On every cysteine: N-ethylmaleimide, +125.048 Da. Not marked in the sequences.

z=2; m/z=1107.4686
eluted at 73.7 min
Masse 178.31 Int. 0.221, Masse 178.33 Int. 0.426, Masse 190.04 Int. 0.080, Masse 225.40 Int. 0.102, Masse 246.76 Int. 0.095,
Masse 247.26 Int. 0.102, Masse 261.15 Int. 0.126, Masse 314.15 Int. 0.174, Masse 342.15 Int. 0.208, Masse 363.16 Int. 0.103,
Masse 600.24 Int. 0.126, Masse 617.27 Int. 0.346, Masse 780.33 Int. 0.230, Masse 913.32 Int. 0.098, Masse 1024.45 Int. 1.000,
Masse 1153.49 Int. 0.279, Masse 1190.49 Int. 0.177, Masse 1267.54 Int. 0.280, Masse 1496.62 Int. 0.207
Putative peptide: LCFDNTQNEPFYCQNK - secure
Modified residues: only the fixed ones
Intensity explained: 72%
Bonds covered: 8 of 15
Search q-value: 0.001
Precursor neutral mass: 2212.923 Da
Residues the ladder does not order: L1-C2, F3-N5, T6-Q7, P10-F11, C13-Q14, N15-K16
Explained peaks:
Masse 178.31 Int. 0.221 "?", Masse 178.33 Int. 0.426 "?", Masse 190.04 Int. 0.080 "?", Masse 225.40 Int. 0.102 "?", Masse 246.76 Int. 0.095 "?",
Masse 247.26 Int. 0.102 "?", Masse 261.15 Int. 0.126 "y2", Masse 314.15 Int. 0.174 "a2", Masse 342.15 Int. 0.208 "b2", Masse 363.16 Int. 0.103 "?",
Masse 600.24 Int. 0.126 "y4-NH3", Masse 617.27 Int. 0.346 "y4", Masse 780.33 Int. 0.230 "y5", Masse 913.32 Int. 0.098 "?", Masse 1024.45 Int. 1.000 "y7",
Masse 1153.49 Int. 0.279 "y8", Masse 1190.49 Int. 0.177 "b9", Masse 1267.54 Int. 0.280 "y9", Masse 1496.62 Int. 0.207 "y11"

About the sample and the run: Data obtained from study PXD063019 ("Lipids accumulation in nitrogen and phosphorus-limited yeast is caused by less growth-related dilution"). Species listed for the study: Yarrowia lipolytica and Rhodotorula toruloides. Recorded for this sample: strain: IFO0880; material: cells; method: label-free data-dependent acquisition, Orbitrap Fusion Lumos. Digestion enzyme: trypsin. Spectra were acquired by HCD fragmentation.